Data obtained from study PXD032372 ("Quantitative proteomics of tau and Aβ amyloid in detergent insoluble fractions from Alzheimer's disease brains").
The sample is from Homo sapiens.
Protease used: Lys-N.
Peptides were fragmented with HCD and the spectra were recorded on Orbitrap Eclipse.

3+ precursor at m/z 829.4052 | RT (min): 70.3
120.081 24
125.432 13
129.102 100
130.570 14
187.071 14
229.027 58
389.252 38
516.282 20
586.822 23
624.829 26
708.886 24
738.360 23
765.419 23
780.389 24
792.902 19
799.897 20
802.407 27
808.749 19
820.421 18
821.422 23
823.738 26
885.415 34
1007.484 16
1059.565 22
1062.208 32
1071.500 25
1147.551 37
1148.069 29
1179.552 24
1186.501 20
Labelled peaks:
120.081  immonium F
389.252  y3
586.822  b10^2+
738.360  y6
792.902  b14-17^2+
823.738  precursor-17^3+
885.415  y7
1007.484  y9-64
1059.565  b9
1179.552  y20^2+
1186.501  y10
Putative peptide: KC(+57.02)SVIRDSLLQDGEFSM(+15.99)DLRT
Estimated probability: 90%
Protein's organism: Homo sapiens
Precursor neutral mass: 2485.194 Da
Order taken from the database: C2-L9, D12-E14, S16-D18, L19-T21